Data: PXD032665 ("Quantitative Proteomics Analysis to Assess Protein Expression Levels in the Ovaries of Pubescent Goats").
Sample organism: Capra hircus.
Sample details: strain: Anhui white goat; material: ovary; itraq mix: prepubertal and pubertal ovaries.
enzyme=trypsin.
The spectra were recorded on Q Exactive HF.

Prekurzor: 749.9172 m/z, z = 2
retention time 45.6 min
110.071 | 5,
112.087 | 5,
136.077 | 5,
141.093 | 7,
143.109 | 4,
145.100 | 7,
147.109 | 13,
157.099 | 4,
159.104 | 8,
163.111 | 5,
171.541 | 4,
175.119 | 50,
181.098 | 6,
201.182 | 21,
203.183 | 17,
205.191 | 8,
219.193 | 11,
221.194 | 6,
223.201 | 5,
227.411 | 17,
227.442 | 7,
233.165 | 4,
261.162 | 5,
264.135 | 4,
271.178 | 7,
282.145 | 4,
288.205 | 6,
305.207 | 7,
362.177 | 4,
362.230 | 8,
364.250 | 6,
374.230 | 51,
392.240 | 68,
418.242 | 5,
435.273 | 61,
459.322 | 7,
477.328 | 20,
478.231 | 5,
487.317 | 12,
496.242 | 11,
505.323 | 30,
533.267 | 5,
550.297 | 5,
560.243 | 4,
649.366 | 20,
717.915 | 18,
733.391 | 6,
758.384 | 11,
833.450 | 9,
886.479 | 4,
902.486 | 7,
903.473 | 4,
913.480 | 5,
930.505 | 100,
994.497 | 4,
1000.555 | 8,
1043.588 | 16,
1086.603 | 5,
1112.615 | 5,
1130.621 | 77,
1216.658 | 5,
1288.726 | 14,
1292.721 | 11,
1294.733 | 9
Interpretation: [iTRAQ8plex]-SIPM[Oxidation]TVDFIR
Probability: 99%
Alternative assignments: -
Molecular formula: C60[13C]7H111N16[15N]O19S; Mass error: +2.0 ppm; Intensity explained: 52%; Bond coverage: 7 of 9; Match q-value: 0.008; Stretches of unproven order: P3-T5
Interpreted peaks:
* 175.12 = y1 +R
* 288.21 = y2 +I
* 435.27 = y3 +F
* 550.30 = y4 +D
* 649.37 = y5 +V
* 994.50 = y8 +PM[Oxidation]T
* 392.24 = b1 +[iTRAQ8plex]-S
* 505.32 = b2 +I
* 271.18 = y2-NH3
* 418.24 = y3-NH3
* 533.27 = y4-NH3
* 733.39 = y6-NH3
* 833.45 = y7-CH4SO
* 930.51 = y8-CH4SO
* 1043.59 = y9-CH4SO
* 487.32 = b2-H2O
* 1000.56 = b7-CH4SO
* 364.25 = a1
* 477.33 = a2
* 717.92 = p-CH4SO++
* 112.09 = immonium R-NH3